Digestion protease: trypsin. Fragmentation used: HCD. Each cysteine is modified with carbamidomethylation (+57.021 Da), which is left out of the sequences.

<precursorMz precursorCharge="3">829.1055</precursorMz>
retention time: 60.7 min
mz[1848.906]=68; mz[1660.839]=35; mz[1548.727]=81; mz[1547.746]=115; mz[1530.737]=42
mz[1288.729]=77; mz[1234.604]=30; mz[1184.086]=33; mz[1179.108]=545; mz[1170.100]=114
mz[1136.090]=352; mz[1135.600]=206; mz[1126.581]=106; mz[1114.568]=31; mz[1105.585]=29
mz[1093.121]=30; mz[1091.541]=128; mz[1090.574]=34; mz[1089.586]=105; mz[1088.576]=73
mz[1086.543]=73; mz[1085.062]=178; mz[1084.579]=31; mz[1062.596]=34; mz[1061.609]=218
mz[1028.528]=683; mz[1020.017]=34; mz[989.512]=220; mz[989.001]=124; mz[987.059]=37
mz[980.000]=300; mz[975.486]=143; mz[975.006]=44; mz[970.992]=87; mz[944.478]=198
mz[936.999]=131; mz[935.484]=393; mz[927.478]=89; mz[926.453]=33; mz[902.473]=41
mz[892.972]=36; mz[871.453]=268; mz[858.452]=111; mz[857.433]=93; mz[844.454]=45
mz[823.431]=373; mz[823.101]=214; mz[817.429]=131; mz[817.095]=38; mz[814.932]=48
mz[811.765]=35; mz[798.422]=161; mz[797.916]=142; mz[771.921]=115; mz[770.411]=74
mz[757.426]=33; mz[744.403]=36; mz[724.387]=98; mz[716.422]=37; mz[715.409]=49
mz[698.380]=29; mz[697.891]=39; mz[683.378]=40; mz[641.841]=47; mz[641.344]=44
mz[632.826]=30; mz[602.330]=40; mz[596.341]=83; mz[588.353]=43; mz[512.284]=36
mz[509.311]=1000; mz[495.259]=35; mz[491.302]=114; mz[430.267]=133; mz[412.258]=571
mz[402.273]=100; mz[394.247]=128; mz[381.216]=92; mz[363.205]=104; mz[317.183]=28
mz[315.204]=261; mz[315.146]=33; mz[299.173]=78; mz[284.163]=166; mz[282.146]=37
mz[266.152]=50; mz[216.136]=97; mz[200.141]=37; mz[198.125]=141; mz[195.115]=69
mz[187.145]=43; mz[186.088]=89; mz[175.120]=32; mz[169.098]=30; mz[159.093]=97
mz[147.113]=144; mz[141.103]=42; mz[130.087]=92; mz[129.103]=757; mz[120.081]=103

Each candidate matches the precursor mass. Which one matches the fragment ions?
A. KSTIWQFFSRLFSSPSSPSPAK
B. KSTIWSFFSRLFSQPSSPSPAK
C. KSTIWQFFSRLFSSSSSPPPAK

Final answer: C, KSTIWQFFSRLFSSSSSPPPAK.

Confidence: secure
Peak assignments: 120.08 imm F, 129.10 y1-H2O, 130.09 y1-NH3, 141.10 int(PA-CO), 147.11 y1, 159.09 b3++, 169.10 int(PA), 195.12 int(PP), 198.13 b2-H2O, 200.14 y2-H2O, 216.14 b2, 266.15 int(PPA), 282.15 int(SPP), 299.17 b3-H2O, 315.15 int(WQ), 315.20 y3, 317.18 b3, 363.21 int(PPPA), 394.25 y4-H2O, 402.27 a4, 412.26 y4, 430.27 b4, 509.31 y5, 596.34 y6, 632.83 b10-NH3++, 641.34 b10++, 641.84 b10++ isotope, 683.38 y7, 697.89 b11++, 724.39 y14++, 744.40 b6, 770.41 y8, 797.92 y15++, 798.42 y15++ isotope, 814.93 b13++, 823.10 precursor-H2O+++, 823.43 precursor-NH3+++, 857.43 y9, 858.45 b14++, 871.45 y16++, 892.97 b15-H2O++, 926.45 y10-H2O, 935.48 y17++, 944.48 y10, 980.00 b17-H2O++, 989.00 b17++, 1020.02 y18-NH3++, 1028.53 y18++, 1085.06 y19++, 1091.54 y11, 1126.58 y20-H2O++, 1135.60 y20++, 1170.10 b21++, 1179.11 y21++